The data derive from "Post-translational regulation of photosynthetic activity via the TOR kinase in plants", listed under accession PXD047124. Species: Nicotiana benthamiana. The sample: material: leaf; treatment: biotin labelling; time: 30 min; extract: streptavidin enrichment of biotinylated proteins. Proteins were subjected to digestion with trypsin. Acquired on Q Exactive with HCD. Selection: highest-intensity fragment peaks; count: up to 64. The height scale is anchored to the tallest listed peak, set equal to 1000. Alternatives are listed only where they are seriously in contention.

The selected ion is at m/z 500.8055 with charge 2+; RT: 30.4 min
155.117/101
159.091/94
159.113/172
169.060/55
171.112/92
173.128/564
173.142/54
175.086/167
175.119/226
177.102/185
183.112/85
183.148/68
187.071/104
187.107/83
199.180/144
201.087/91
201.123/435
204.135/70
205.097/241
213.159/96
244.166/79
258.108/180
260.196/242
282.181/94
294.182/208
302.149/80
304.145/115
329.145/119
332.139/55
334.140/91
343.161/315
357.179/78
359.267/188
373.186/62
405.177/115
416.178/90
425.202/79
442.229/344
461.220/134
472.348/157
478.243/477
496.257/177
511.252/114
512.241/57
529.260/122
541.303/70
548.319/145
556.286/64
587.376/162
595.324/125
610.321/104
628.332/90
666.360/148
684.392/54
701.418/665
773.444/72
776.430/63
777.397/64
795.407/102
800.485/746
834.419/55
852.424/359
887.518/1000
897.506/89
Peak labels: 260.20 = y(2) +IK | 359.27 = y(3) +V | 472.35 = y(4) +L | 587.38 = y(5) +D | 701.42 = y(6) +N | 800.49 = y(7) +V | 887.52 = y(8) +S | 201.12 = b(2) +LS | 529.26 = b(5) +VND | 684.39 = y(6)-NH3 | 183.11 = b(2)-H2O | 282.18 = b(3)-H2O | 511.25 = b(5)-H2O | 173.13 = a(2) | 159.11 = int(SV-CO) | 187.11 = int(SV) | 213.16 = int(LV) | 329.15 = int(VND) | 343.16 = int(NDL) | 416.18 = int(SVND) | 442.23 = int(VNDL)
Leading candidate: LSVNDLVIK [99%]
Mods: none
Calculated mass: 999.5964 Da
Precursor error: +0.0 ppm
Matched intensity: 53%
Bond coverage: 7 of 8
Neutral mass: 999.596 Da
Order not fixed by the main ion series: I8-K9